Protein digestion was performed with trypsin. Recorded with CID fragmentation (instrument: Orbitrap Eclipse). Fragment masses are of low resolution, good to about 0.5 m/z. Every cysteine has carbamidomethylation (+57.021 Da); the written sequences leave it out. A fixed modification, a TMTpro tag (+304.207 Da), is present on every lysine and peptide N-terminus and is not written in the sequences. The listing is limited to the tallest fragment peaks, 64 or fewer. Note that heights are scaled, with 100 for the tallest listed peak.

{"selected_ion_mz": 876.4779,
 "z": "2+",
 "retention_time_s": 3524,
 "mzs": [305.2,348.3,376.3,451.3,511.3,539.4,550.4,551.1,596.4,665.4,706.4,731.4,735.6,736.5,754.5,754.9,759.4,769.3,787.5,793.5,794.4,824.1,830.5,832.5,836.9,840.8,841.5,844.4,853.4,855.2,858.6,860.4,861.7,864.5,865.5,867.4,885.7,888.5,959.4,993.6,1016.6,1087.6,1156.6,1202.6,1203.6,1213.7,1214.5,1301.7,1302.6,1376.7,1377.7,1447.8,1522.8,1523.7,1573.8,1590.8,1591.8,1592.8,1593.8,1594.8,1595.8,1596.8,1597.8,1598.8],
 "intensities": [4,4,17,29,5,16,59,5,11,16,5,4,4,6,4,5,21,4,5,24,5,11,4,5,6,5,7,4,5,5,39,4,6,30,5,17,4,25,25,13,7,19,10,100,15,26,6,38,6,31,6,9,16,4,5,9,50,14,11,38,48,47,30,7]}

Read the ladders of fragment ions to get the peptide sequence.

The precursor, m/z 876.4779 with charge state 2+, has neutral mass 1750.941 Da.

y series, read from the C-terminus, beginning at water plus a proton (19.018):
y1 451.3: +432.3 = K(+304.21)
y2 550.4: +99.1 = V
y3 665.4: +115.0 = D
y4 736.5: +71.1 = A
y5 793.5: +57.0 = G
y6 864.5: +71.0 = A
y7 993.6: +129.1 = E
y8 1156.6: +163.0 = Y
y9 1213.7: +57.1 = G
y10 1376.7: +163.0 = Y
Going from the last y ion to the whole peptide (MH+): 375.2 = A with the terminal +304.21

In the b series, reading runs from the N-terminus and begins at a proton (1.007):
b1 376.3: +375.3 = A with the terminal +304.21
b2 539.4: +163.1 = Y
b3 596.4: +57.0 = G
b4 759.4: +163.0 = Y
b5 888.5: +129.1 = E
b6 959.4: +70.9 = A
b7 1016.6: +57.2 = G
b8 1087.6: +71.0 = A
b9 1202.6: +115.0 = D
b10 1301.7: +99.1 = V
Final b -> MH+ less water: 432.2 = K(+304.21)

The matching peptide is AYGYEAGADVK; 1750.939 Da is its calculated mass.

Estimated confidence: near certain
Interpreted peaks: a1 at 348.3, b1 at 376.3, y1 at 451.3, a2 at 511.3, b2 at 539.4, y2 at 550.4, b3 at 596.4, y3 at 665.4, a4 at 731.4, y4 at 736.5, b4 at 759.4, y5 at 793.5, y5 M+1 at 794.4, y6 at 864.5, y6 M+1 at 865.5, precursor-H2O++ at 867.4, b5 at 888.5, b6 at 959.4, y7 at 993.6, b7 at 1016.6, b8 at 1087.6, y8 at 1156.6, b9 at 1202.6, b9 M+1 at 1203.6, y9 at 1213.7, y9 M+1 at 1214.5, b10 at 1301.7, b10 M+1 at 1302.6, y10 at 1376.7, y10 M+1 at 1377.7